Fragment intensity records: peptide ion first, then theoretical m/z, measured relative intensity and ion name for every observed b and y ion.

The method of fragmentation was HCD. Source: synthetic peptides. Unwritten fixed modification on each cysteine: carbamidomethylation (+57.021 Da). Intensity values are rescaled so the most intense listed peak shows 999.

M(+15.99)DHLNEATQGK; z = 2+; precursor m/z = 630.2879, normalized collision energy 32
147.113 353 y1
204.134 724 y2
400.129 343 b3
433.241 271 y4
499.257 999 y9(2+)
513.213 269 b4
747.363 769 y7
827.335 310 b7
860.447 544 y8

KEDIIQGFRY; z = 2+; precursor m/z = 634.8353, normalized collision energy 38
182.081 25 y1
258.145 116 b2
338.182 51 y2
373.172 257 b3
485.251 42 y3
486.256 97 b4
542.272 349 y4
544.298 15 b9(2+)
599.340 36 b5
670.331 593 y5
783.415 857 y6
784.420 206 b7
896.499 647 y7
931.488 23 b8
1011.526 999 y8
1140.568 921 y9

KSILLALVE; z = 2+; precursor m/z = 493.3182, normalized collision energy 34
148.060 999 y1
216.134 14 b2
247.129 584 y2
278.197 3 b5(2+)
313.715 36 b6(2+)
329.218 55 b3
360.213 15 y3
370.257 8 b7(2+)
431.250 9 y4
442.302 92 b4
544.334 4 y5
555.386 176 b5
626.424 664 b6
739.508 847 b7
838.576 117 b8

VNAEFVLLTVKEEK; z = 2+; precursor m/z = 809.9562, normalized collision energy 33
147.113 178 y1
214.119 907 b2
276.155 142 y2
285.156 629 b3
405.198 144 y3
414.198 276 b4
533.293 525 y4
561.267 283 b5
632.361 328 y5
660.335 103 b6
667.882 59 y11(2+)
703.401 100 y12(2+)
733.409 670 y6
760.422 140 y13(2+)
773.419 57 b7
846.493 625 y7
959.577 999 y8
1058.646 628 y9
1205.714 685 y10
1334.757 255 y11
1405.794 278 y12

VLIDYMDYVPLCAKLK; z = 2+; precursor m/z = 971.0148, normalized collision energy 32
147.113 97 y1
213.160 461 b2
260.197 34 y2
326.244 47 b3
388.292 50 y3
441.271 73 b4
459.329 64 y4
604.334 52 b5
619.360 106 y5
808.397 33 y13(2+)
829.496 999 y7
928.565 187 y8
1091.628 195 y9
1206.655 313 y10
1337.696 255 y11
1500.759 141 y12
1615.786 149 y13
1728.870 42 y14

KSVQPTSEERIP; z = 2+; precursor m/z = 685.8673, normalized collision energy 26
116.071 138 y1
216.134 53 b2
315.203 67 b3
385.256 62 y3
443.261 159 b4
514.298 138 y4
540.314 34 b5
571.794 134 b10(2+)
628.336 351 b11(2+)
641.362 40 b6
730.373 33 y6
831.421 51 y7
857.436 74 b8
928.473 999 y8
1056.532 130 y9
1155.600 108 y10
1242.632 162 y11

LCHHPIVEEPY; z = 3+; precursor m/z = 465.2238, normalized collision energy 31
182.081 125 y1
274.122 101 b2
279.134 753 y2
323.150 56 b5(2+)
379.692 568 b6(2+)
411.181 127 b3
429.226 645 b7(2+)
493.747 999 b8(2+)
548.240 447 b4
558.269 556 b9(2+)
606.795 28 b10(2+)
645.293 99 b5
758.377 338 b6
857.445 169 b7
986.488 248 b8
1115.530 24 b9

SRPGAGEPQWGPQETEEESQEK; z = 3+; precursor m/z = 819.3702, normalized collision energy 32
147.113 64 y1
244.140 176 b2
276.155 61 y2
328.162 25 b7(2+)
376.688 30 b8(2+)
404.214 83 y3
440.717 69 b9(2+)
491.246 299 y4
526.273 118 b6
533.757 85 b10(2+)
562.268 254 b11(2+)
620.289 187 y5
655.316 993 b7
667.291 299 y11(2+)
674.823 24 b13(2+)
695.802 40 y12(2+)
749.331 238 y6
752.369 65 b8
788.842 35 y13(2+)
878.374 182 y7
880.427 999 b9
901.397 58 y15(2+)
979.421 442 y8
1066.506 314 b10
1106.985 25 y20(2+)
1108.464 376 y9
1123.528 548 b11
1236.523 104 y10
1333.575 362 y11
1390.597 398 y12
1477.682 27 b14
1576.676 83 y13

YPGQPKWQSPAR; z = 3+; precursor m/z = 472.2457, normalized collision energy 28
172.108 22 y3(2+)
175.119 30 y1
215.624 7 y4(2+)
246.156 4 y2
261.123 82 b2
318.145 22 b3
336.179 6 b6(2+)
343.209 90 y3
372.693 30 y6(2+)
429.219 10 b7(2+)
430.241 176 y4
436.741 38 y7(2+)
446.203 66 b4
485.267 689 y8(2+)
493.248 6 b8(2+)
536.764 3 b9(2+)
543.256 6 b5
549.296 32 y9(2+)
558.299 129 y5
577.807 653 y10(2+)
626.333 999 y11(2+)
671.351 21 b6
744.379 164 y6
857.430 3 b7
872.474 19 y7
969.526 145 y8
1154.607 3 y10

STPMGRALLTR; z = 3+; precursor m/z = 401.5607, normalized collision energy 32
175.119 231 y1
189.087 122 b2
276.167 28 y2
365.240 4 y6(2+)
389.251 48 y3
393.751 269 y7(2+)
459.271 791 y8(2+)
464.258 21 b9(2+)
502.335 25 y4
507.797 999 y9(2+)
514.781 8 b10(2+)
558.321 8 y10(2+)
573.372 60 y5

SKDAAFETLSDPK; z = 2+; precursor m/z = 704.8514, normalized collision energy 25
147.113 29 y1
216.134 202 b2
244.166 999 y2
331.161 89 b3
359.193 32 y3
402.198 75 b4
446.225 37 y4
473.235 102 b5
559.309 23 y5
620.304 71 b6
660.356 82 y6
661.335 67 y12(2+)
749.346 56 b7
789.399 114 y7
850.394 26 b8
936.467 242 y8
963.478 66 b9
1007.504 175 y9
1050.510 32 b10
1078.542 129 y10
1165.537 891 b11
1193.568 443 y11